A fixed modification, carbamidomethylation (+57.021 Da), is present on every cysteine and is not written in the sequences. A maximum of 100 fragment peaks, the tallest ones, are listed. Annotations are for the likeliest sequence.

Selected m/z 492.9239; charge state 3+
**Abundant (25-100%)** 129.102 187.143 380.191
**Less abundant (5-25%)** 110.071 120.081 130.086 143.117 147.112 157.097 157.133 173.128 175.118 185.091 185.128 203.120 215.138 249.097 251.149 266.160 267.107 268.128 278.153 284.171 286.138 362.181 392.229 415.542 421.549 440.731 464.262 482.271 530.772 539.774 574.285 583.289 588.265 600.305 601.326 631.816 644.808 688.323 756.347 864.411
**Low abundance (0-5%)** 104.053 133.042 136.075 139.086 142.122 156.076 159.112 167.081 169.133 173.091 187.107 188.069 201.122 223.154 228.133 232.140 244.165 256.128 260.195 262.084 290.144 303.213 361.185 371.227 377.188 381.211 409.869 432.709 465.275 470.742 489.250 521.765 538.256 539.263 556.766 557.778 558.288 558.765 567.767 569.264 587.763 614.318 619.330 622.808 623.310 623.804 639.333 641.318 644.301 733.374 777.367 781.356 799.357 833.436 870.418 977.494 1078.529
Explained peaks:
m/z 147.112: y1
m/z 284.171: y2
m/z 482.271: y4
m/z 619.330: y5
m/z 733.374: y6
m/z 864.411: y7
m/z 432.709: y7²⁺
m/z 977.494: y8
m/z 489.250: y8²⁺
m/z 539.774: y9²⁺
m/z 583.289: y10²⁺
m/z 631.816: y11²⁺
m/z 421.549: y11³⁺
m/z 215.138: b2
m/z 129.102: y1-H2O
m/z 130.086: y1-NH3
m/z 266.160: y2-H2O
m/z 464.262: y4-H2O
m/z 530.772: y9-H2O²⁺
m/z 574.285: y10-H2O²⁺
m/z 622.808: y11-H2O²⁺
m/z 381.211: b4-H2O
m/z 187.143: a2
m/z 268.128: int PST-H2O
m/z 286.138: int PST
m/z 644.301: int PSTIMN
m/z 104.053: imm. M
m/z 110.071: imm. H
m/z 623.310: y11-H2O²⁺ isotope
What it could be:
- TLPSTIMNHPTHK, high, 99%
Modifications: none
Monoisotopic mass: 1475.7555 Da
Error: -3.8 ppm
Share of listed intensity explained: 47%
Source protein: Glycylpeptide N-tetradecanoyltransferase 1 (NMT1, P30419)
Precursor neutral mass: 1475.750 Da
Residues whose order the peaks leave open: T1-L2, P10-T11

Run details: Sample source (organism): Homo sapiens. The sample: material: glioblastoma cell line cells. The spectra were recorded with HCD fragmentation.